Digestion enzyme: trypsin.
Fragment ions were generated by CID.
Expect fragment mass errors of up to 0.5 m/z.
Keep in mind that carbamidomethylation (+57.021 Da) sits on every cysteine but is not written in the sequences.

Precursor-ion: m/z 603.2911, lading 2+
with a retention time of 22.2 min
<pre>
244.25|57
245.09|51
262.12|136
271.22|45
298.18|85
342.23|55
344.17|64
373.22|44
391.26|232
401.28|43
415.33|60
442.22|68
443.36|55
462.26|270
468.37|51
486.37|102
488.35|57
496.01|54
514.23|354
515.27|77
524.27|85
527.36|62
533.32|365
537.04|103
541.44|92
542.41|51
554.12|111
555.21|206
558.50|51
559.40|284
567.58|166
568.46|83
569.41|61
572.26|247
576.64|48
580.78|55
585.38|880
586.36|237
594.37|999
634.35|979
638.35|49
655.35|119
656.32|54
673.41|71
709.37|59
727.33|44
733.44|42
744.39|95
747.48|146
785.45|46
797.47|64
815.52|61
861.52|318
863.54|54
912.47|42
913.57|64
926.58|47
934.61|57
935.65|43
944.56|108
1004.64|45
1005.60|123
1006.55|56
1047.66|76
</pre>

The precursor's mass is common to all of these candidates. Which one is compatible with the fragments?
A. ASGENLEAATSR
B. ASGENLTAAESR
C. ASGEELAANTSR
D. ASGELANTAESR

Option B.

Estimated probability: 0.99
Fragment assignments:
244.25 → y2-H2O
262.12 → y2
373.22 → y3-H2O
391.26 → y3
442.22 → b5-NH3
462.26 → y4
524.27 → y10++
533.32 → y5
555.21 → b6-NH3
572.26 → b6
594.37 → p-H2O++
634.35 → y6
655.35 → b7-H2O
673.41 → b7
727.33 → b8-NH3
744.39 → b8
747.48 → y7
797.47 → b9-H2O
815.52 → b9
861.52 → y8
944.56 → b10
1047.66 → y10